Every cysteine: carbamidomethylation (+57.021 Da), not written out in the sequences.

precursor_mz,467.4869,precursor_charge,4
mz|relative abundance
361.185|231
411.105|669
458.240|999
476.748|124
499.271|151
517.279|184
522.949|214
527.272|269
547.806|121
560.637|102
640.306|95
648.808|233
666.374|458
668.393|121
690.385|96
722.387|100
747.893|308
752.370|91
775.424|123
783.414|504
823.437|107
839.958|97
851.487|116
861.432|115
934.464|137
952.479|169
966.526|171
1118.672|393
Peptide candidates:
1) IKHDIDTETQDIPDAR | high, 90%
Modified residues: none | Calculated mass: 1865.9119 Da | Error: +3.5 ppm | Explained intensity: 38% | Cleavages seen: 7 of 15 | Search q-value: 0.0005 | Neutral mass: 1865.918 Da | Order taken from the database: I1-D6, Q10-D11, D14-R16
Matched peaks: y3 (361.19), y4 (458.24), b8^2 (476.75), b9^2 (527.27), b11-NH3^2 (640.31), b11^2 (648.81), b6 (722.39), b7 (823.44), b8-H2O (934.46), b8 (952.48)

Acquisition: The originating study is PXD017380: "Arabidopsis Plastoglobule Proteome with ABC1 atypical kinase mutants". In terms of species, the sample is from Arabidopsis thaliana. The sample: strain: Col-0; time: 2.5 weeks growth; medium: soil, 16 hour photoperiod. For digestion, trypsin was used. The mass spectrometer was Q Exactive.